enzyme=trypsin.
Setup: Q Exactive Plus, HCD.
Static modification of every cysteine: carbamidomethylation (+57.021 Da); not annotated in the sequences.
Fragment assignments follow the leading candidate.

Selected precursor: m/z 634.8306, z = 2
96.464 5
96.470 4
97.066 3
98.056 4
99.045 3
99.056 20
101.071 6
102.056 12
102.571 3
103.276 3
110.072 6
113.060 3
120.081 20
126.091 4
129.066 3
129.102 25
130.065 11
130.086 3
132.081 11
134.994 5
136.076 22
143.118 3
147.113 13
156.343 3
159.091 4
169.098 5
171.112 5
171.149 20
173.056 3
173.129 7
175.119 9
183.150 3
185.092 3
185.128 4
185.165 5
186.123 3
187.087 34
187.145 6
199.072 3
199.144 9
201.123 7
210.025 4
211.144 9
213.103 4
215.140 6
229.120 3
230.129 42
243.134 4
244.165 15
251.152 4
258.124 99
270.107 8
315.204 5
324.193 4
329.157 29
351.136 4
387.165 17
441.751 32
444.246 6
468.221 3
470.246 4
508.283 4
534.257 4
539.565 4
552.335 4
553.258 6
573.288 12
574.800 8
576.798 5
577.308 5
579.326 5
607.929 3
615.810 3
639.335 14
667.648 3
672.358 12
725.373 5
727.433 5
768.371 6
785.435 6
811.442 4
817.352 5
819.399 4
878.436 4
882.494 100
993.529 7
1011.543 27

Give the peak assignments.
102.06 is immonium E, 129.10 is y1-H2O, 130.09 is y1-NH3, 147.11 is y1, 159.09 is immonium W, 169.10 is int AP, 183.15 is int PL-CO, 201.12 is int VE-CO, 211.14 is int PL, 229.12 is int VE, 230.13 is a2, 244.17 is y2, 258.12 is b2, 315.20 is y3, 387.17 is b3, 441.75 is y8^2+, 444.25 is y4, 573.29 is y5, 639.34 is int PLVEEA, 672.36 is y6, 785.44 is y7, 882.49 is y8, 993.53 is y9-H2O, 1011.54 is y9

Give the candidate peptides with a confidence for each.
{"AWEPLVEEAPK": "99%"}

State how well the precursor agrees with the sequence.
theoretical_mz=634.8297; error=+1.4 ppm.

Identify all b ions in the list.
b2 and b3.